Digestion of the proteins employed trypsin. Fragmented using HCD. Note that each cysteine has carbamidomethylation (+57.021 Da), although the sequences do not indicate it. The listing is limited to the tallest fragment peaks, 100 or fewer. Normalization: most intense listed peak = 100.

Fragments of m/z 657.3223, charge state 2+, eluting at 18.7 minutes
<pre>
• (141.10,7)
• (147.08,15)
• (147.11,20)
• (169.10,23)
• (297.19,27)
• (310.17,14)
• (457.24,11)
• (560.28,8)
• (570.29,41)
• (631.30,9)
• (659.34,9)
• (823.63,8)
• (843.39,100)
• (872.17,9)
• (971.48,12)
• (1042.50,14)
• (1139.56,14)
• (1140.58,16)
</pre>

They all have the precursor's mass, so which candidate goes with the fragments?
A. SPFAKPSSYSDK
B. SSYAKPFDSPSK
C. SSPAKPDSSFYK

Answer: C
The b and y ions that match come to 1 for A, 3 for B and 9 for C.

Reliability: 99%
Marked peaks: 147.11: y1, 310.17: y2, 457.24: y3, 631.30: y5, 843.39: y7, 971.48: y8, 1042.50: y9, 1139.56: y10, 570.29: y10²⁺, 147.08: a2, 141.10: internal PA-CO, 169.10: internal PA, 297.19: internal PAK